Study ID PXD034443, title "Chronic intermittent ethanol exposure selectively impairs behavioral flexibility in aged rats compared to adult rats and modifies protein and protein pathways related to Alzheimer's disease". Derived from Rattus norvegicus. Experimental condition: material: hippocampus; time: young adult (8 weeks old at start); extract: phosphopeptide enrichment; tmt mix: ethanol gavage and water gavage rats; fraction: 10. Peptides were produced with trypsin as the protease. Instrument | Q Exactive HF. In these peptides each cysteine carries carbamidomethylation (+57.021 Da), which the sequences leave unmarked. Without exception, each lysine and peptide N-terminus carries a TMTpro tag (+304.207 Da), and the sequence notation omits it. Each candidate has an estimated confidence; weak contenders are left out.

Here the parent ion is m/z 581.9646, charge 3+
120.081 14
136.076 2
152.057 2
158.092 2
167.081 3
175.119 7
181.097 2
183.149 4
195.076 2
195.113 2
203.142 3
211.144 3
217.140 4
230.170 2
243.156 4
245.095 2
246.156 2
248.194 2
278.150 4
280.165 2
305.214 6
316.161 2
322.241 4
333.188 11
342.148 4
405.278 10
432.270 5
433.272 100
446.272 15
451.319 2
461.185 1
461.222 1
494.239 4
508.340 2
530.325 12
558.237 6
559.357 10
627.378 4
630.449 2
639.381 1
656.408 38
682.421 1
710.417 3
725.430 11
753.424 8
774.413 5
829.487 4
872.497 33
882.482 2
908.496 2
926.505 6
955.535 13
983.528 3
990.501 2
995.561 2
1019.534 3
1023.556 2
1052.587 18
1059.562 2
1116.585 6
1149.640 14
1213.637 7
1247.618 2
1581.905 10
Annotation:
  175.119 y1
  246.156 y2
  333.188 y3
  446.272 y4
  559.357 y5
  656.408 y6
  433.272 b1
  530.325 b2
  627.378 b3
  774.413 b4
  158.092 y1-NH3
  316.161 y3-NH3
  639.381 y6-NH3
  725.430 y7-H3PO4
  872.497 y8-H3PO4
  1019.534 y9-H3PO4
  1116.585 y10-H3PO4
  1213.637 y11-H3PO4
  1247.618 y11-CH4SO
  710.417 b4-CH4SO
  990.501 b6-H3PO4
  405.278 a1
  183.149 int PL-CO
  195.113 int PP
  211.144 int PL
  245.095 int PM[Oxidation]
  342.148 int PPM[Oxidation]
  120.081 immonium F
  305.214 tag ion
Match: QPPM[Oxidation]FS[Phospho]PLISAR 99%
PTMs: oxidation on M4 and phosphorylation on S6
Molecular formula: C69[13C]7H124N17[15N]2O23PS
Cleavages seen: 10 of 11
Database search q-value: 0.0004